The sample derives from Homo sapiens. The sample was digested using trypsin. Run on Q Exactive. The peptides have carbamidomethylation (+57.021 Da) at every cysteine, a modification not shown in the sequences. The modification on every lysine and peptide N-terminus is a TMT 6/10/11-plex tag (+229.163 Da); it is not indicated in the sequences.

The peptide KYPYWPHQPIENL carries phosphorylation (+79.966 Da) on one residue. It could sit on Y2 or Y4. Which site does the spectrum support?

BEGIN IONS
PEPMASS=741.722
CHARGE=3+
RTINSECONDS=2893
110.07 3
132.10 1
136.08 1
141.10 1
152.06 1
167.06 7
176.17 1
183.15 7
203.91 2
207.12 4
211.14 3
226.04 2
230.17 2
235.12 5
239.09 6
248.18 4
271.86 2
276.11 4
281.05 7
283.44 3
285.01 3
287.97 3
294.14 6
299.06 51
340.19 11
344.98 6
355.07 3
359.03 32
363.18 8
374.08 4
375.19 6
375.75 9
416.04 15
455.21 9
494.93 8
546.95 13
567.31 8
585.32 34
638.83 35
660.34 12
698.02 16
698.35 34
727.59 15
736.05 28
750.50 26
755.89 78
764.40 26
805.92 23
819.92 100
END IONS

With the modification on Y4 there is a fit to b2^2 at 375.75 and b2 at 750.50; with it on Y2 there is not. The position is Y4, as in KYPY[+79.9663]WPHQPIENL.

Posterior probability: 85%
Peak annotations:
  132.10 y1
  375.19 y3
  585.32 y5
  750.50 b2
  375.75 b2^2
  638.83 b5^2
  755.89 b7^2
  819.92 b8^2
  567.31 y5-18
  736.05 p-17^3
  183.15 internal PI-28
  207.12 internal PH-28
  211.14 internal PI
  235.12 internal PH
  340.19 internal PIE
  363.18 internal PHQ
  110.07 imm H
  136.08 imm Y
  230.17 whole tag